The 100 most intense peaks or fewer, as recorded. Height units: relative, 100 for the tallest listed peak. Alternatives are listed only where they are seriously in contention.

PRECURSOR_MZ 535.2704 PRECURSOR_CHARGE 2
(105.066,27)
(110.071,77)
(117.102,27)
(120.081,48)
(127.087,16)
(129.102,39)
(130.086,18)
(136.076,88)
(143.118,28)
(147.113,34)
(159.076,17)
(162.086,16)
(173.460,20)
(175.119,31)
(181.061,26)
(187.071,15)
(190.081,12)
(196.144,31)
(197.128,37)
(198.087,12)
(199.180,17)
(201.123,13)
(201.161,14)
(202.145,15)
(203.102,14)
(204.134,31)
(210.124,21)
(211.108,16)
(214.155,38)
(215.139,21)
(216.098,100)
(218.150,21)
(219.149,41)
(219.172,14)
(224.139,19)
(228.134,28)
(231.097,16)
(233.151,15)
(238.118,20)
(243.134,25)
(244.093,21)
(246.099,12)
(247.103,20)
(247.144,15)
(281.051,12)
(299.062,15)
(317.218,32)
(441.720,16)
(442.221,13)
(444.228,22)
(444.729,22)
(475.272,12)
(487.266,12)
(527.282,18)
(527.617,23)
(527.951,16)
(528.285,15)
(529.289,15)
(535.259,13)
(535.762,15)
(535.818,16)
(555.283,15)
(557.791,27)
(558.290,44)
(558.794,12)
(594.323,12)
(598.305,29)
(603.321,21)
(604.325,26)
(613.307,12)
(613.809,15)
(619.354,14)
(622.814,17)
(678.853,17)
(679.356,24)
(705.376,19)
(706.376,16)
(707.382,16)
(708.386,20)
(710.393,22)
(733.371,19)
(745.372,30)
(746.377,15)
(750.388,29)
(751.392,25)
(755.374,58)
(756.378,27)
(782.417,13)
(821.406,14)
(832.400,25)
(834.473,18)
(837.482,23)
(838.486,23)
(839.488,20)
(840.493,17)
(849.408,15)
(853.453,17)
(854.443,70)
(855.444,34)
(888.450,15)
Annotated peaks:
y1 +K	147.113
y7	755.374
y8 +V	854.443
b2 +SQ	216.098
y1-H2O	129.102
y1-NH3	130.086
b2-H2O	198.087
immonium F	120.081
y7 iso1	756.378
y8 iso1	855.444
Peptide matches:
1) SQVGTMFATK (fairly confident)
Modifications: none | Calculated mass: 1068.5274 Da | Explained intensity: 19% | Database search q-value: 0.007 | Neutral mass: 1068.526 Da

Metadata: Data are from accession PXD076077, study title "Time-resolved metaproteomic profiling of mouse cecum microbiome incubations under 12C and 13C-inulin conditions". Cecal microbial cells incubated anaerobically at 37 °C in 10-fold diluted Gifu medium with 4 g/l inulin or U-13C-inulin; proteins trypsin-digested; label-free DDA LC-MS/MS on Orbitrap Fusion. Proteins were subjected to digestion with trypsin. Fragmentation: HCD; instrument: Orbitrap Fusion.